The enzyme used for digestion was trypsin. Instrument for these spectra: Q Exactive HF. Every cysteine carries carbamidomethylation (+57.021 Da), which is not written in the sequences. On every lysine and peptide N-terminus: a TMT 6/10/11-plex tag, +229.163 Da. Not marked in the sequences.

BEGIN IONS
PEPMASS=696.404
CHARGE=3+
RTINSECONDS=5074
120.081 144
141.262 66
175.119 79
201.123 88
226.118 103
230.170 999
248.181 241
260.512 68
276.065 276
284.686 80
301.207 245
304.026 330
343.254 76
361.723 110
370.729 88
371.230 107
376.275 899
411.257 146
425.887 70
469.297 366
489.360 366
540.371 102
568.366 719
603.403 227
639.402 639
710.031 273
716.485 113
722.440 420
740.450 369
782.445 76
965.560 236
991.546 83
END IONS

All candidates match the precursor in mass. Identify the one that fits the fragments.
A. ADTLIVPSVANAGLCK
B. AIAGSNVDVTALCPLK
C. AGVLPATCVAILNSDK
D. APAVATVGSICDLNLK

It's D: APAVATVGSICDLNLK. How many b and y ions does each candidate match? 2 for A, 3 for B, 2 for C and 10 for D.

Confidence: very high
Identified fragments:
* 201.123 = internal-TV
* 230.170 = cleaved tag
* 276.065 = internal-CD
* 301.207 = b1
* 371.230 = internal-VATV
* 376.275 = y1
* 469.297 = b3
* 489.360 = y2
* 540.371 = a4
* 568.366 = b4
* 603.403 = y3
* 639.402 = b5
* 716.485 = y4
* 722.440 = b6-H2O
* 740.450 = b6
* 965.560 = b9-H2O
* 991.546 = y6